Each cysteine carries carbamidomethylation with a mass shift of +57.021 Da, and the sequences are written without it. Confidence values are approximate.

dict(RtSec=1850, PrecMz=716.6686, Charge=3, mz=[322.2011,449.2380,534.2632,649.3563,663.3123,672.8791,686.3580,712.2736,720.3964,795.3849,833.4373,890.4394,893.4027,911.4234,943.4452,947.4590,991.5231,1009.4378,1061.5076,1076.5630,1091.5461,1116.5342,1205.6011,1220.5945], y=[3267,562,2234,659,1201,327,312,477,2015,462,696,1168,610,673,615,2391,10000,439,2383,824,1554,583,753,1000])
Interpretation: YVTPNHM[Oxidation]DINGGGIEPDFR
Estimated confidence: 90%
Mods: oxidation on M7
Explained intensity: 30%
Bonds covered: 6 of 18
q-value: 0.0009
Observed mass: 2146.984 Da
Order taken from the database: Y1-V2, T3-I9, G12-I14, P16-R19
Interpreted peaks: 534.2632 [y4]; 663.3123 [y5]; 890.4394 [y8]; 947.4590 [y9]; 1061.5076 [y10]; 943.4452 [y17++]; 795.3849 [b7-CH4SO]
Likely also present: LNEDQLASLSSQK, 2+, precursor 716.87. Ions: 449.2380 [y4]; 649.3563 [y6]; 720.3964 [y7]; 1076.5630 [y10]; 1205.6011 [y11]

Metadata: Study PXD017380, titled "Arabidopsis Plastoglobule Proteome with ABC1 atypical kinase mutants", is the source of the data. Biological source: Arabidopsis thaliana. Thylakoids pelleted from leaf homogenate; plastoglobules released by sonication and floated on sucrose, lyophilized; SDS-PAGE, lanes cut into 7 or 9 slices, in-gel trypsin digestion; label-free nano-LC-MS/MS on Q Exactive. Digestion enzyme: trypsin. Mass spectrometer: Q Exactive.